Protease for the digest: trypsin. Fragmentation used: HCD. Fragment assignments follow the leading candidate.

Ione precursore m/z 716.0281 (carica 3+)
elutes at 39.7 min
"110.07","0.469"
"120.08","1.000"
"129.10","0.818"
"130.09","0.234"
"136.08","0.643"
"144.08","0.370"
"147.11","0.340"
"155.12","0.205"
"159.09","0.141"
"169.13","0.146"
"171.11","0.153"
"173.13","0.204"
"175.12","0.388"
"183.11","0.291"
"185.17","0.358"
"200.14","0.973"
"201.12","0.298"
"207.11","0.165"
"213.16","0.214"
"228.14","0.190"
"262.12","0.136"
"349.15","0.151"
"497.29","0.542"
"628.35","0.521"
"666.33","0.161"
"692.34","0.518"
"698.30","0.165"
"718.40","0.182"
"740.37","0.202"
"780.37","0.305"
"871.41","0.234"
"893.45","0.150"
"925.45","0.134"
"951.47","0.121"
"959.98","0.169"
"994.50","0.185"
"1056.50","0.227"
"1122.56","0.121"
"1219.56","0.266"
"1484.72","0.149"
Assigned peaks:
- 120.08: immonium F
- 200.14: a2
- 110.07: immonium H
- 175.12: y1
- 780.37: y6
- 228.14: b2
- 994.50: y8
- 959.98: y16^2
- 666.33: y5
- 893.45: y7
- 1484.72: y12
- 951.47: y16-NH3^2
- 1122.56: y9
Putative IDs: {"NLPVTHSQFQTLNNTFER": "90%"}
Mods: none
Monoisotopic mass: 2145.0603 Da
Mass error: +1.0 ppm
Explained intensity: 36%
Backbone bonds with an ion: 8 of 17